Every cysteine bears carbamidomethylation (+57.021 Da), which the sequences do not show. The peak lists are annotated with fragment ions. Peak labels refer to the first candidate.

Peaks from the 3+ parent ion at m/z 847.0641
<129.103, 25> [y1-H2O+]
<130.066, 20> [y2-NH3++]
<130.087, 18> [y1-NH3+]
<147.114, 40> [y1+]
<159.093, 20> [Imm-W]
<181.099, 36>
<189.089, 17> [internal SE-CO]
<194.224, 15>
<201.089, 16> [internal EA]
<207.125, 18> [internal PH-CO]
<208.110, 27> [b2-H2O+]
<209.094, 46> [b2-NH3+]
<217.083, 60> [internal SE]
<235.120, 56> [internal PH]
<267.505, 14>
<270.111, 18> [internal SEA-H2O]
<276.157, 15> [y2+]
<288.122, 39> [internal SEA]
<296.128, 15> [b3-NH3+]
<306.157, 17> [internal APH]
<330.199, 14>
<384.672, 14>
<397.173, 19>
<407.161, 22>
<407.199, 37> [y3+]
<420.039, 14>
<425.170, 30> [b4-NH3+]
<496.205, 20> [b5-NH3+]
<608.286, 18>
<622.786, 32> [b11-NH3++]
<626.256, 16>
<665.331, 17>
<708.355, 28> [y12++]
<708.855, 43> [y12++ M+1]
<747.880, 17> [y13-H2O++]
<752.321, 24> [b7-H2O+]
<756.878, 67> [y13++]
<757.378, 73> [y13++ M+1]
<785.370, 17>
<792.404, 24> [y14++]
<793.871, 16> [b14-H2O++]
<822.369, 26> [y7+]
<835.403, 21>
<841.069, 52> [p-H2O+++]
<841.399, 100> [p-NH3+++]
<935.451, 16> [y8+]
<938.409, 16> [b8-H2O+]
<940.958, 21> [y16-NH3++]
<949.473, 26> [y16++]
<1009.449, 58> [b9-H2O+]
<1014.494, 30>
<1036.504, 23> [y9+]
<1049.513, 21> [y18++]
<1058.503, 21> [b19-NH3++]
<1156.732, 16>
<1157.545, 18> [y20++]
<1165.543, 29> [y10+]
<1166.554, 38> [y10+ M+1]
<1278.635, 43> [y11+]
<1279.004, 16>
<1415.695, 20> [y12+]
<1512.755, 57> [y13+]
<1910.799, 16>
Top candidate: QPSEAEQWAPHLETLTNAEMEK 99%
Calculated monoisotopic mass: 2538.1697 Da
Mass error: +0.3 ppm
Precursor neutral mass: 2538.170 Da
Order not shown by the fragments: Q1-P2, S3-E4, A5-E6, Q7-W8, T16-E19

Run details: Biological source: Trichoplusia ni. Digestion was done with trypsin. Spectra were acquired by HCD fragmentation; the instrument was Orbitrap Exploris 480.